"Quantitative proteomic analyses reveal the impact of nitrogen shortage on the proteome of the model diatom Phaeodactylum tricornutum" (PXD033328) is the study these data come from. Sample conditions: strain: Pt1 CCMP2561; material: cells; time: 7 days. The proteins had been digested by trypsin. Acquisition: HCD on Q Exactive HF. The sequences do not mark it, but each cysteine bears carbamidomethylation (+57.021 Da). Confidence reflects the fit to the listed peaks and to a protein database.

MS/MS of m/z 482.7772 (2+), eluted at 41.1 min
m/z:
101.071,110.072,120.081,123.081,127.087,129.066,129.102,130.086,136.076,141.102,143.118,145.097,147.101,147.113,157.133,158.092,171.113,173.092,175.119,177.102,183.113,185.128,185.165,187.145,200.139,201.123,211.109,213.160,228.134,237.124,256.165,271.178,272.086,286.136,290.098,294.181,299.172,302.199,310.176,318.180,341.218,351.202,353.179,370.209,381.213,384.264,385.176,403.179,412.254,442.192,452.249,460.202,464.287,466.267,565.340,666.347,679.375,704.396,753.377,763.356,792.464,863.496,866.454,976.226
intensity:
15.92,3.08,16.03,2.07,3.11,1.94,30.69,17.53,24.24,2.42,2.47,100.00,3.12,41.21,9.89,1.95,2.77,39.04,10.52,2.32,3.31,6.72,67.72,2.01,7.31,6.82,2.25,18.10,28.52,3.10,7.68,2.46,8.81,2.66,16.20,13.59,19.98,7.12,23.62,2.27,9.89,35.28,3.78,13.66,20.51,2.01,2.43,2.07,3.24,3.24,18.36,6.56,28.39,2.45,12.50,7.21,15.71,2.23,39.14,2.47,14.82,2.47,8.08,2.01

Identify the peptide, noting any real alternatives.
TALNLAAYK
Confidence in the match: confident

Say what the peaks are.
147.11 → y1 +K
310.18 → y2 +Y
381.21 → y3 +A
452.25 → y4 +A
565.34 → y5 +L
679.38 → y6 +N
792.46 → y7 +L
863.50 → y8 +A
173.09 → b2 +TA
129.10 → y1-H2O
130.09 → y1-NH3
145.10 → a2
256.17 → LAA internal
299.17 → ALN internal
341.22 → LNL internal
370.21 → NLAA internal
412.25 → ALNL internal
136.08 → imm Y
Probably co-isolated: VLSSDIGFK [z=2] - b2 213.16, y2 294.18, y3 351.20, y4 464.29, y6 666.35, y7 753.38